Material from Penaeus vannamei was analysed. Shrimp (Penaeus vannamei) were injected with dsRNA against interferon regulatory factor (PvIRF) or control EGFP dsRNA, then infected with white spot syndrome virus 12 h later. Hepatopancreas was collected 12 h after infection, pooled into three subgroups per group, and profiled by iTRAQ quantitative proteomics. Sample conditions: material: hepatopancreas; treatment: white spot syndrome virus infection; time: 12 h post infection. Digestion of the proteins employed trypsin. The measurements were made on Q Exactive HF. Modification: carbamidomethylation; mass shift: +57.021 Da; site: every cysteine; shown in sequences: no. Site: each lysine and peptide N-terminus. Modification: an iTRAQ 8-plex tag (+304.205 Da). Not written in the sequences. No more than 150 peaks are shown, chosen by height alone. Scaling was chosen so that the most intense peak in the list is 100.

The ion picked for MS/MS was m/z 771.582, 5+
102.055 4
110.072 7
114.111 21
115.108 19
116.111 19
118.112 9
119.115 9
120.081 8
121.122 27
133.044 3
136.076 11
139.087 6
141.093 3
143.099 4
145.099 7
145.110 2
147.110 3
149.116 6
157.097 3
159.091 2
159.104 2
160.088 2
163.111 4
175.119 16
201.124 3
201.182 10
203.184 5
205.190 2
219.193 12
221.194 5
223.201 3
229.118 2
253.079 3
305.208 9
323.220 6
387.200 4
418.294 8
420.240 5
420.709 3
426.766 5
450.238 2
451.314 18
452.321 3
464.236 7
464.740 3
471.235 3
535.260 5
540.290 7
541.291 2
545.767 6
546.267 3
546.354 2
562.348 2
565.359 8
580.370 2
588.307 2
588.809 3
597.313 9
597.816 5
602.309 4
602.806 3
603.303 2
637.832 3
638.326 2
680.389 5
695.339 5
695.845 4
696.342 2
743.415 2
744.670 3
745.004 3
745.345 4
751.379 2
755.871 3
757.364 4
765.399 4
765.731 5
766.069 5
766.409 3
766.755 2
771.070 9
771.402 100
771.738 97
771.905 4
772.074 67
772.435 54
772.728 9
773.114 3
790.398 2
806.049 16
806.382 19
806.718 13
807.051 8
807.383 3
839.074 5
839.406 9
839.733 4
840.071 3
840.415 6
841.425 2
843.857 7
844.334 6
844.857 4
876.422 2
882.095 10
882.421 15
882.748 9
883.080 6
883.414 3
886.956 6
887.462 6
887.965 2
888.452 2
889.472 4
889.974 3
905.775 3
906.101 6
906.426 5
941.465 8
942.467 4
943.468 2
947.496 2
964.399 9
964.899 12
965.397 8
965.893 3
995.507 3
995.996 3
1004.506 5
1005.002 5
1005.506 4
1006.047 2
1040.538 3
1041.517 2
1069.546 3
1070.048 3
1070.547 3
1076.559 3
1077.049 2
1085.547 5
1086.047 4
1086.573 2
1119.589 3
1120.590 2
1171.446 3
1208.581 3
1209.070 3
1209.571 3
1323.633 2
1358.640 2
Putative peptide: ICPDHYIADVECRPVGGGDVEAVVTCDNK
P(correct): 0.99
Modified residues: only the fixed ones
Share of listed intensity explained: 31%
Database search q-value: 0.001
Species: Penaeus vannamei
Peaks accounted for: 102.06 = E immonium | 110.07 = H immonium | 114.11 = reporter ion | 115.11 = reporter ion | 116.11 = reporter ion | 118.11 = reporter ion | 119.12 = reporter ion | 121.12 = reporter ion | 133.04 = C(cam) immonium | 136.08 = Y immonium | 418.29 = b1 | 420.71 = y4++ | 451.31 = y1 | 452.32 = y1 isotope | 464.24 = b5++ | 464.74 = b5++ isotope | 471.24 = y5++ | 545.77 = b6++ | 546.27 = b6++ isotope | 565.36 = y2 | 597.31 = y8-NH3++ | 597.82 = y8-NH3++ isotope | 602.31 = b7++ | 602.81 = b7++ isotope | 603.30 = b7++ 2nd isotope | 637.83 = b8++ | 680.39 = y3 | 695.34 = b9++ | 695.85 = b9++ isotope | 696.34 = b9++ 2nd isotope | 790.40 = b4 | 806.05 = b19+++ | 806.38 = b19+++ isotope | 806.72 = b19+++ 2nd isotope | 807.05 = b19+++ 3rd isotope | 839.07 = b20+++ | 839.41 = b20+++ isotope | 839.73 = b20+++ 2nd isotope | 840.07 = b20+++ 3rd isotope | 882.10 = b21+++ | 905.78 = b22+++ | 941.47 = y5 | 942.47 = y5 isotope | 943.47 = y5 2nd isotope | 1040.54 = y6 | 1208.58 = b19++